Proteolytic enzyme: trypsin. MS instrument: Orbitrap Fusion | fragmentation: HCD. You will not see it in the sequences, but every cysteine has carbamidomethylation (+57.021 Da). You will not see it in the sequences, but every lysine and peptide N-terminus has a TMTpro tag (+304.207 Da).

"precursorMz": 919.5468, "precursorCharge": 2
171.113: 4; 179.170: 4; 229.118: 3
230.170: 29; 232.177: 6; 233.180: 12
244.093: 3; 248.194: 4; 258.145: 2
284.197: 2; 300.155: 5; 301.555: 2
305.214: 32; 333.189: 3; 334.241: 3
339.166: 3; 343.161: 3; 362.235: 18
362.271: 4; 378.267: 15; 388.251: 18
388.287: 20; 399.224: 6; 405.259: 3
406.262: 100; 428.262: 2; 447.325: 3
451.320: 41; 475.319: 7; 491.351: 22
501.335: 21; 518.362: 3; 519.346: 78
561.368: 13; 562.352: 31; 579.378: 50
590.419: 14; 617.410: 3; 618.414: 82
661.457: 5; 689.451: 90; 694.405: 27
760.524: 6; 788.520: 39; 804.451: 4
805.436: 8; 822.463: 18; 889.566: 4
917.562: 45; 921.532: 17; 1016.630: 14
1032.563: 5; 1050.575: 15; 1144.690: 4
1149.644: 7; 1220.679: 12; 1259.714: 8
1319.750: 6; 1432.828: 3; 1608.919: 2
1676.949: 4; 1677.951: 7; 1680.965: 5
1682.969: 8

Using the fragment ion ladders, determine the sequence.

The precursor appears at m/z 919.5468 with charge 2+; its neutral mass is 1837.079 Da.

y ions read from the C-terminal end; the starting point is water plus a proton (19.018):
y1 451.320: +432.302 = K(+304.21)
y2 579.378: +128.058 = Q
y3 694.405: +115.027 = D
y4 822.463: +128.058 = Q
y5 921.532: +99.069 = V
y6 1050.575: +129.043 = E
y7 1149.644: +99.069 = V
y8 1220.679: +71.035 = A
y9 1319.750: +99.071 = V
y10 1432.828: +113.078 = L/I
Step from the final y ion to the whole peptide (MH+): 405.26 = T with the terminal +304.21

b series read N-terminus first; origin at a proton (1.007):
b1 406.262: +405.255 = T with the terminal +304.21
b2 519.346: +113.084 = L/I
b3 618.414: +99.068 = V
b4 689.451: +71.037 = A
b5 788.520: +99.069 = V
b6 917.562: +129.042 = E
b7 1016.630: +99.068 = V
b8 1144.690: +128.060 = Q
b9 1259.714: +115.024 = D
Final b -> MH+ less water: 560.36 = possibly K(+304.21) + Q

Matched to TIVAVEVQDQK, 1837.081 Da calc. The mass differences alone cannot distinguish L from I.

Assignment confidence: 0.99
Marked peaks: 171.11 -> internal VA; 229.12 -> internal VE; 244.09 -> internal QD; 284.20 -> internal IVA; 300.16 -> internal AVE; 305.21 -> tag ion; 343.16 -> internal VQD; 378.27 -> a1; 399.22 -> internal VAVE; 406.26 -> b1; 451.32 -> y1; 491.35 -> a2; 501.34 -> b2-18; 519.35 -> b2; 561.37 -> y2-18; 562.35 -> y2-17; 579.38 -> y2; 590.42 -> a3; 618.41 -> b3; 661.46 -> a4; 689.45 -> b4; 694.41 -> y3; 760.52 -> a5; 788.52 -> b5; 804.45 -> y4-18; 805.44 -> y4-17; 822.46 -> y4; 889.57 -> a6; 917.56 -> b6; 921.53 -> y5; 1016.63 -> b7; 1032.56 -> y6-18; 1050.58 -> y6; 1144.69 -> b8; 1149.64 -> y7; 1220.68 -> y8; 1259.71 -> b9; 1319.75 -> y9; 1432.83 -> y10